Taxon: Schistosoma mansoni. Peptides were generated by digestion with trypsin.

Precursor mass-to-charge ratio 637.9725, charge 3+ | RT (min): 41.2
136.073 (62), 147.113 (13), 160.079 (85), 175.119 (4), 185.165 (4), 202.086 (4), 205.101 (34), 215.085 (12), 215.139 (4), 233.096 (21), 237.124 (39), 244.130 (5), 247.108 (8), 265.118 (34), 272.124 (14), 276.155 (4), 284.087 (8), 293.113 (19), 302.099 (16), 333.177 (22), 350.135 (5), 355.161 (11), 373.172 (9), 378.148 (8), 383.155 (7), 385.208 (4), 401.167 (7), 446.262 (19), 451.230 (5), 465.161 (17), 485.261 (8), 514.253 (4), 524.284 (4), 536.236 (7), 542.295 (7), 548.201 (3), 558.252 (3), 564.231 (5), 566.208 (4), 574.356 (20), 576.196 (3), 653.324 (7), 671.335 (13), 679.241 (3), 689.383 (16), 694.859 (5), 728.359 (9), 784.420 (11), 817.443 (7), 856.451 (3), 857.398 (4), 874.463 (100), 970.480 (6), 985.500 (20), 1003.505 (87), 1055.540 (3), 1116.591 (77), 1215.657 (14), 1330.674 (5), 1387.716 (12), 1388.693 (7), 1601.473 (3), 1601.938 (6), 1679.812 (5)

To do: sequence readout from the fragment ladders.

The precursor ion at m/z 637.9725 carries charge 3+, so its neutral mass is 1910.896 Da.

y series | from C-terminus | start H2O + H+ (19.018):
y1 147.113: +128.095 = K
y2 276.155: +129.042 = E
y3 333.177: +57.022 = G
y4 446.262: +113.085 = L/I
y5 574.356: +128.094 = K
y6 689.383: +115.027 = D
y7 817.443: +128.060 = Q
y8 874.463: +57.020 = G
y9 1003.505: +129.042 = E
y10 1116.591: +113.086 = L/I
y11 1215.657: +99.066 = V
y12 1330.674: +115.017 = D
y? 1679.812: +349.138 = a gap that could be W + Y
Interval from the last y ion to the full peptide (MH+): 232.09 = a gap that could be M + T

The steps fix [gap 232.09][gap 349.138]DVLEGQDKLGEK, where a mass stands for residues that they leave open. I and L are not distinguished.

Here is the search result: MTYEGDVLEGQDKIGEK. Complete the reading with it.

- MT: calculated 232.088, observed 232.09
- YEG: calculated 349.127, observed 349.138
Calculated mass 1910.893 Da; observed 1910.896 Da.

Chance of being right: 0.99
Annotation: immonium Y at 136.073; y1 at 147.113; a2 at 205.101; b2-H2O at 215.085; b2 at 233.096; internal TY-CO at 237.124; internal DK at 244.130; internal TY-H2O at 247.108; internal TY at 265.118; internal GDV at 272.124; y2 at 276.155; internal EGD-H2O at 284.087; internal YE at 293.113; internal EGD at 302.099; y3 at 333.177; internal YEG at 350.135; b3-H2O at 378.148; internal GDVL at 385.208; internal EGDV at 401.167; y4 at 446.262; internal YEGD at 465.161; y5 at 574.356; b6-H2O at 679.241; y6 at 689.383; y7 at 817.443; y8-H2O at 856.451; y8 at 874.463; y9-H2O at 985.500; y9 at 1003.505; y10 at 1116.591; y11 at 1215.657; y12 at 1330.674; y13 at 1387.716; y15 at 1679.812